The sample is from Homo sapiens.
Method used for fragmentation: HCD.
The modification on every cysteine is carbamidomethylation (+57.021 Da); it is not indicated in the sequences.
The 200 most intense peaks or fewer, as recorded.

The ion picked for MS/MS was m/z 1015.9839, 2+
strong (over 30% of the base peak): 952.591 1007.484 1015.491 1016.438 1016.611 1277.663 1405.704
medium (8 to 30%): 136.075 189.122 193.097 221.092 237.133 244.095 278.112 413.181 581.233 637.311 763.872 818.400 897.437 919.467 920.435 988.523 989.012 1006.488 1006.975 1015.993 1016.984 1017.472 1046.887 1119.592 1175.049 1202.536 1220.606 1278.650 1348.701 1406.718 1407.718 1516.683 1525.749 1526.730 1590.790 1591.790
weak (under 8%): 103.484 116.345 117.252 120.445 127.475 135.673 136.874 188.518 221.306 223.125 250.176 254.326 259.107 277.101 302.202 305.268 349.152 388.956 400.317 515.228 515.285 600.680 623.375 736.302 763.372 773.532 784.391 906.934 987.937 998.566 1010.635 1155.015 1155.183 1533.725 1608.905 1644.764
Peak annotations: y2 189.122, y3 302.202, y9 919.467, y10 1006.488, y11 1119.592, y12 1220.606, y13 1277.663, y14 1348.701, y15 1405.704, y17 1590.790, b2 221.092, b3 278.112, y19-17^2+ 897.437, b8-18 736.302, a2 193.097, parent-18^2+ 1006.975, parent-17^2+ 1007.484, imm. Y 136.075, y15 M+1 1406.718, y15 M+2 1407.718, y17 M+1 1591.790
Suggested sequence: GYGYGQGAGTLSTDKGESLGI
Confidence in the match: near certain
PTMs: none; Calculated mass: 2029.9593 Da; Matched intensity: 39%; Protein match: Cysteine and glycine-rich protein 1 (CSRP1, P21291); Taxon: Homo sapiens; Neutral mass: 2029.953 Da